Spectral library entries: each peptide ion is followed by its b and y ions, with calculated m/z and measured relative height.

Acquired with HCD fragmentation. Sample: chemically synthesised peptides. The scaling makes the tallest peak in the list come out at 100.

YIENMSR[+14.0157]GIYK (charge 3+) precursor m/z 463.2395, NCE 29
147.113,15 y1
277.155,10 b2
310.176,14 y2
369.219,1 y6²⁺
434.739,7 y7²⁺
480.282,1 y4
491.761,16 y8²⁺
556.282,100 y9²⁺
612.824,37 y10²⁺
650.398,2 y5
737.430,6 y6
868.471,8 y7
965.451,10 b8
982.514,6 y8
1078.535,2 b9
1111.556,2 y9

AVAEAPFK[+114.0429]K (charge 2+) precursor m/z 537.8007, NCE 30
147.113,8 y1
171.113,56 b2
242.150,24 b3
317.190,7 y4²⁺
352.708,7 y5²⁺
371.193,16 b4
389.251,16 y2
442.230,6 b5
452.748,3 y7²⁺
536.319,5 y3
633.372,100 y4
704.409,54 y5
833.452,22 y6
904.489,66 y7

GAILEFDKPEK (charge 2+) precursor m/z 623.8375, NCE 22
147.113,14 y1
242.150,81 b3
276.155,3 y2
355.234,31 b4
373.208,34 y3
446.724,4 y7²⁺
484.277,27 b5
501.303,51 y4
503.266,71 y8²⁺
559.808,60 y9²⁺
595.327,9 y10²⁺
616.330,24 y5
631.345,13 b6
746.372,33 b7
763.398,65 y6
874.467,15 b8
892.441,100 y7
1005.525,66 y8
1100.562,15 b10

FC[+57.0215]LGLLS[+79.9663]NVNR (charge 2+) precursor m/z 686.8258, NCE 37
175.119,33 y1
289.162,18 y2
308.106,100 b2
388.230,8 y3
421.190,7 b3
478.212,8 b4
502.273,22 y4
895.440,4 y7
952.461,13 y8
1065.545,5 y9

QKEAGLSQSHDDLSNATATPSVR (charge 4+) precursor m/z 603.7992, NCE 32
175.119,9 y1
229.640,28 y4²⁺
257.161,3 b2
274.187,1 y2
280.164,9 y5²⁺
361.219,8 y3
386.203,5 b3
457.241,2 b4
458.272,100 y4
559.320,53 y5
561.264,1 b16³⁺
591.281,5 b11²⁺
627.346,2 b6
630.357,62 y6
648.794,10 b12²⁺
705.336,12 b13²⁺
748.852,12 b14²⁺
802.442,5 y8
805.874,19 b15²⁺
841.392,9 b16²⁺
891.916,1 b17²⁺
927.435,1 b18²⁺

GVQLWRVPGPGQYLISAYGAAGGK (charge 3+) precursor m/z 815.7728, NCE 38
131.081,2 y3²⁺
147.113,25 y1
157.097,36 b2
204.134,35 y2
261.156,100 y3
285.156,89 b3
332.193,95 y4
398.240,20 b4
403.230,38 y5
460.251,84 y6
584.319,20 b5
623.315,50 y7
694.352,35 y8
719.883,3 b13²⁺
726.878,5 y15²⁺
740.420,81 b6
781.384,93 y9
803.915,3 y17²⁺
839.489,39 b7
894.468,52 y10
993.563,24 b9
1007.552,18 y11
1147.637,9 b11
1170.615,7 y12
1275.696,16 b12
1438.759,4 b13